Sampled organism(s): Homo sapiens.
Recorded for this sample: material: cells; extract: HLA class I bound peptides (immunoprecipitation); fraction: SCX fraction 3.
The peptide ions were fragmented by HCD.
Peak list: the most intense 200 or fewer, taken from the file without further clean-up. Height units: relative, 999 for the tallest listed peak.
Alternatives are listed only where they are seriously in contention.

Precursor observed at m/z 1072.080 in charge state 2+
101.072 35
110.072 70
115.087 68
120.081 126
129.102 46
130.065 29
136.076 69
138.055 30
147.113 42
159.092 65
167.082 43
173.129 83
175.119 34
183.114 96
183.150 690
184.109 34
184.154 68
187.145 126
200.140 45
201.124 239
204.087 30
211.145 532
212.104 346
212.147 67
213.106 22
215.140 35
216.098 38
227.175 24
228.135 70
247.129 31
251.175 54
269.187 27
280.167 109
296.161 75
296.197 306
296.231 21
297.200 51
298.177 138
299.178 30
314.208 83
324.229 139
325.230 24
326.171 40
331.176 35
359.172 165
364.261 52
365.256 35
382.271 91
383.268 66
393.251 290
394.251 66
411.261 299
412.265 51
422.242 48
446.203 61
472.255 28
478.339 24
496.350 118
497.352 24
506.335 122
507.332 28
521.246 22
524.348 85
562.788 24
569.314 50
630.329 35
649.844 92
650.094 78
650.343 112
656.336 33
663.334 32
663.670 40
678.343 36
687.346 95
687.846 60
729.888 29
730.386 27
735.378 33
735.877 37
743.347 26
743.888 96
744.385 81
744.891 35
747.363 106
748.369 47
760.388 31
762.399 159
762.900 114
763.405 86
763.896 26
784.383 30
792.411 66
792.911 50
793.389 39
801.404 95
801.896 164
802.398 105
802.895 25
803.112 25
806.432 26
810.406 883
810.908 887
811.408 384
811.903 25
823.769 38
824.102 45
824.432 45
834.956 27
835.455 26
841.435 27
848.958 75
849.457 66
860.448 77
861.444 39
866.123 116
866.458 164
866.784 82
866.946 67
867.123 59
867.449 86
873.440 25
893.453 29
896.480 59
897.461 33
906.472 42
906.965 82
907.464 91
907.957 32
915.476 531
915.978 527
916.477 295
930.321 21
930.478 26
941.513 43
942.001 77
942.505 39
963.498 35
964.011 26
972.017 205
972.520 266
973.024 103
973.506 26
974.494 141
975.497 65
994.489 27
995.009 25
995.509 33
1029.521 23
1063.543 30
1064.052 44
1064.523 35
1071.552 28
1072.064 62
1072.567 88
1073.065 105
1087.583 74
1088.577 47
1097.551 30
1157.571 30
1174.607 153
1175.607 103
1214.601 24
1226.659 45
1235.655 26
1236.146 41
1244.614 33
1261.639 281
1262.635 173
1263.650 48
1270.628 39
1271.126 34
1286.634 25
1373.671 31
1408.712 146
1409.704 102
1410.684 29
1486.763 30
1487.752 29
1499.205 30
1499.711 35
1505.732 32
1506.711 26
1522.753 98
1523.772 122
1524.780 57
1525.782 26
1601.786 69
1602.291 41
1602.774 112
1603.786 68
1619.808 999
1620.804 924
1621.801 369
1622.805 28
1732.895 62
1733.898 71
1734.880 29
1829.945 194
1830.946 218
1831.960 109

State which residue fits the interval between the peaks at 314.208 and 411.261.
Taking the difference yields 97.053, in agreement with proline (P), residue mass 97.053.

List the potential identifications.
ISLPLPNFSSLNLRETNLD (99%)

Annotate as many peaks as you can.
1619.808 (y14+); 1620.804 (y14+ iso1); 810.908 (y14++ iso1); 810.406 (y14++); 183.150 (internal LP-CO); 211.145 (internal LP); 915.476 (y16++); 915.978 (y16++ iso1); 811.408 (y14++ iso2); 1621.801 (y14+ iso2); 212.104 (internal PN); 296.197 (b3-H2O+); 411.261 (b4+); 916.477 (y16++ iso2); 393.251 (b4-H2O+); 1261.639 (y11+); 972.520 (y17++ iso1); 201.124 (b2+); 1830.946 (y16+ iso1); 972.017 (y17++); 1829.945 (y16+); 1262.635 (y11+ iso1); 359.172 (internal PNF); 801.896 (y14-NH3++); 1174.607 (y10+); 1408.712 (y12+); 974.494 (y8+); 324.229 (internal LPL); 298.177 (internal SLP); 120.081 (imm(F)); 506.335 (b5-H2O+); 496.350 (a5+); 1602.774 (y14-NH3+); 1831.960 (y16+ iso2); 280.167 (internal SLP-H2O); 747.363 (y6+); 802.398 (y14-NH3++ iso1); 1175.607 (y10+ iso1); 973.024 (y17++ iso2); 1409.704 (y12+ iso1); 1522.753 (y13+); 183.114 (b2-H2O+); 801.404 (y14-H2O++); 907.464 (y16-NH3++ iso1); 867.449 (y15++ iso1); 524.348 (b5+); 314.208 (b3+); 173.129 (a2+); 906.965 (y16-NH3++); 860.448 (y7+); 1087.583 (y9+); 1733.898 (y15+ iso1); 228.135 (internal LN); 1601.786 (y14-H2O+); 1603.786 (y14-NH3+ iso1); 184.154 (internal LP-CO iso1); 866.946 (y15++); 212.147 (internal LP iso1); 394.251 (b4-H2O+ iso1); 383.268 (a4+); 975.497 (y8+ iso1); 1732.895 (y15+); 446.203 (internal PNFS); 297.200 (b3-H2O+ iso1); 412.265 (b4+ iso1); 569.314 (internal PLPNF); 422.242 (internal PLPN); 1088.577 (y9+ iso1); 748.369 (y6+ iso1); 200.140 (internal LN-CO); 906.472 (y16-H2O++); 861.444 (y7+ iso1); 216.098 (internal TN); 963.498 (y17-NH3++); 184.109 (internal PN-CO); 1244.614 (y11-NH3+); 1505.732 (y13-NH3+); 247.129 (y2+); 299.178 (internal SLP iso1); 472.255 (internal LPNF); 1622.805 (y14+ iso3); 811.903 (y14++ iso3); 802.895 (y14-NH3++ iso2); 325.230 (internal LPL iso1); 497.352 (a5+ iso1); 213.106 (internal PN iso1)